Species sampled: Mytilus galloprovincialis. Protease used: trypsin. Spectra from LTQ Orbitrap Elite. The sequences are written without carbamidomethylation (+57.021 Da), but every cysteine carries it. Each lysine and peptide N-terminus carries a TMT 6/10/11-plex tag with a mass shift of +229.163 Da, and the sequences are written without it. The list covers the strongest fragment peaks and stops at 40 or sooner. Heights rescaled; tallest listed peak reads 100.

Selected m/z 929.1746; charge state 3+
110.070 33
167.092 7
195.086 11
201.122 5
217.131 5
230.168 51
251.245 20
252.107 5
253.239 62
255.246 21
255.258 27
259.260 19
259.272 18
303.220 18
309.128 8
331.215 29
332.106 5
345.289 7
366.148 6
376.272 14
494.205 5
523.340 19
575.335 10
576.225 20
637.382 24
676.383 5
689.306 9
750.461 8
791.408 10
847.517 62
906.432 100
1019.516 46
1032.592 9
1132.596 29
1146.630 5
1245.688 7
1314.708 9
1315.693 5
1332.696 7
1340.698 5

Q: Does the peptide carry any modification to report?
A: Nope.

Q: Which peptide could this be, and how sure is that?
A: TPFTDDIILSIGHNGQPLNFK
ID confidence: high, 99%

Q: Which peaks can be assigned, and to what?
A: imm(H) (110.070); int GH-CO (167.092); int GH (195.086); int LS (201.122); intact tag (230.168); int HN (252.107); a1 (303.220); int GHN (309.128); b1 (331.215); int TDD (332.106); int GHNG (366.148); y1 (376.272); y2 (523.340); b3 (575.335); int PFTDD (576.225); y3 (637.382); b4 (676.383); int PFTDDI (689.306); y4 (750.461); b5 (791.408); y5 (847.517); b6 (906.432); b7 (1019.516); y7 (1032.592); b8 (1132.596); y8 (1146.630); b9 (1245.688); b10-H2O (1314.708)

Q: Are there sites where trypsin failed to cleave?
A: Count: 0.

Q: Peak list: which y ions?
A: y1, y2, y3, y4, y5, y7 and y8.